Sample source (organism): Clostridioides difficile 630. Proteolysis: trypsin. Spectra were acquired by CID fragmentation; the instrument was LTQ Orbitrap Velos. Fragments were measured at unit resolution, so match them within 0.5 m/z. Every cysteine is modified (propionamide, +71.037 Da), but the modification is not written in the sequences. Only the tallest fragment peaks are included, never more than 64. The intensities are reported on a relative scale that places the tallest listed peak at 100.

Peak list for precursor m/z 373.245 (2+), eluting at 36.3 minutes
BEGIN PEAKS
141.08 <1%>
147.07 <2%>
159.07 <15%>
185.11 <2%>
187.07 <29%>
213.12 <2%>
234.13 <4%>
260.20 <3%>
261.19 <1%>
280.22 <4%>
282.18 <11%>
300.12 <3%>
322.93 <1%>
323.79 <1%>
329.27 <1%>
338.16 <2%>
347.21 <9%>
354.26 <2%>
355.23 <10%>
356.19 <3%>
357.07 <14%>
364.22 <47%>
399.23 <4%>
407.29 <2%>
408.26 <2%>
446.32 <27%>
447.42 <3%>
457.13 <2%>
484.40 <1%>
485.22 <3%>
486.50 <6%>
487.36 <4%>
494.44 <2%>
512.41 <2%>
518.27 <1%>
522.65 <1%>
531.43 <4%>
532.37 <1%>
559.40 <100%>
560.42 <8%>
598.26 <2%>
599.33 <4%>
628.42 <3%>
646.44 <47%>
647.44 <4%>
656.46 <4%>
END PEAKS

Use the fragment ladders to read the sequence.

The 2+ precursor at m/z 373.245 corresponds to a neutral mass of 744.475 Da.

With water plus a proton (19.018) as the starting point, the y ladder from the C-terminus reads:
y1 147.07: +128.05 = K/Q
y2 234.13: +87.06 = S
y3 347.21: +113.08 = L/I
y4 446.32: +99.11 = V
y5 559.40: +113.08 = L/I
y6 646.44: +87.04 = S
Interval from the last y ion to the full peptide (MH+): 99.04 = V

b-ion ladder, read starting at the N-terminus, from a single proton (1.007):
b? 187.07: +186.06 = a gap that could be W, or A + D, or E + G, or S + V
b? 300.12: +113.05 = L/I
b? 399.23: +99.11 = V
b? 599.33: +200.10 = a gap that could be A + E, or L/I + S, or T + V
From the end of the b ladder to the whole peptide (MH+, less water): 128.14 = K/Q

Match: VSIVLSK, calculated mass 744.475 Da. The mass differences alone cannot distinguish L from I or K from Q.

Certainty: very high
Matched peaks: y1 = 147.07; a2 = 159.07; b2 = 187.07; y2 = 234.13; y5 2+ = 280.22; b3-H2O = 282.18; b3 = 300.12; y3 = 347.21; prec-H2O 2+ = 364.22; b4 = 399.23; y4 = 446.32; y4 isotope = 447.42; y5 = 559.40; y5 isotope = 560.42; b6 = 599.33; y6-H2O = 628.42; y6 = 646.44; y6 isotope = 647.44